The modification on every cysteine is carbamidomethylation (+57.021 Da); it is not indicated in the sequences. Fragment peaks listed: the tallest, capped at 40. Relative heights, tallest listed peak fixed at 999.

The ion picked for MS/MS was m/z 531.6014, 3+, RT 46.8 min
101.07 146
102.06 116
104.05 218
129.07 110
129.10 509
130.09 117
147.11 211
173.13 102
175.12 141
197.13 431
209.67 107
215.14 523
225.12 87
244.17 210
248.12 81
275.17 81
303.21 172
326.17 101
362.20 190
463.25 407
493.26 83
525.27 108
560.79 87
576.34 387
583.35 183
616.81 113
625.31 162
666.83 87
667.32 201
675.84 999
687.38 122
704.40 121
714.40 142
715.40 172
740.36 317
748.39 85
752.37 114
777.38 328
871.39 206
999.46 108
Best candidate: EITEREMQLTSQK (99%)
Modifications: none
Chemical formula: C65H113N19O25S
Matched intensity: 69%
Bonds covered: 9 of 12
Protein: Citron Rho-interacting kinase (CIT, O14578)
Species: Homo sapiens
Order not fixed by the main ion series: E1-I2, R5-M7
Fragment annotation: y1 = 147.11; y2 = 275.17; y3 = 362.20; y4 = 463.25; y5 = 576.34; y6 = 704.40; y9++ = 560.79; y10++ = 625.31; y11++ = 675.84; y1-H2O = 129.10; y1-NH3 = 130.09; y6-NH3 = 687.38; y10-NH3++ = 616.81; y11-H2O++ = 666.83; y11-NH3++ = 667.32; b2-H2O = 225.12; b3-H2O = 326.17; b6-H2O = 740.36; b7-H2O = 871.39; b8-H2O = 999.46; a1 = 102.06; a2 = 215.14; imm. Q = 101.07; imm. M = 104.05

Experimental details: Sample: Homo sapiens. The sample: material: cultured breast cancer cells; fraction: 01. Enzymatic digestion was performed using trypsin. Fragmentation = HCD.